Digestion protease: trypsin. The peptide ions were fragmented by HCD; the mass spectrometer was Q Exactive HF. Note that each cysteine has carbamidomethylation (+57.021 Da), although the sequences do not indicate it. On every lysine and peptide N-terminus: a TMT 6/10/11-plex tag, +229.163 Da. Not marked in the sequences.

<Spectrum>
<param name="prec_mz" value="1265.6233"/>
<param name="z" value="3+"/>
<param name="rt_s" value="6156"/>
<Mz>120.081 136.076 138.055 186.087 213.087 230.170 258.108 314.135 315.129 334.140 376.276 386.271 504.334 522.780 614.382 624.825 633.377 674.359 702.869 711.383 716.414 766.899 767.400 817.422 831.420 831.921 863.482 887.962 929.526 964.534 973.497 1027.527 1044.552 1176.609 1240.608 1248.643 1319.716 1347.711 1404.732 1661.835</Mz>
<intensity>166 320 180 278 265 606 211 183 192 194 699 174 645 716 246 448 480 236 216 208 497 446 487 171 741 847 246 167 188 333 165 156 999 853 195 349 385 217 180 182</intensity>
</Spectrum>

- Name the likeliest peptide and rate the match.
  RVEVSEDFGVGQEITSYTAQEPDTFM(ox)EQK
Estimated confidence: near certain, 99%
Alternatives: none

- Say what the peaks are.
  F immonium 120.081 | Y immonium 136.076 | int(GQ) 186.087 | int(PD) 213.087 | tag ion 230.170 | int(QE) 258.108 | int(PDT) 314.135 | int(GQE) 315.129 | y1 376.276 | b1 386.271 | y2 504.334 | b7++ 522.780 | b3 614.382 | b9++ 624.825 | y3 633.377 | b10++ 674.359 | b11++ 702.869 | y4-CH4SO 716.414 | b12++ 766.899 | b12++ isotope 767.400 | b13++ 831.420 | b13++ isotope 831.921 | y5-CH4SO 863.482 | b14++ 887.962 | b6 929.526 | y6-CH4SO 964.534 | b16-NH3++ 973.497 | b7-NH3 1027.527 | b7 1044.552 | y8-CH4SO 1176.609 | y8 1240.608 | b9 1248.643 | a10 1319.716 | b10 1347.711 | b11 1404.732 | b13 1661.835

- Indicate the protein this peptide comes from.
  Cadherin-1 (CDH1, P12830), residues 492 to 520.

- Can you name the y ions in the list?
  y1, y2, y3 and y8.

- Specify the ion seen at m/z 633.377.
  The peak at m/z 633.377 is y3: the last 3 residues (EQK), charge 1+.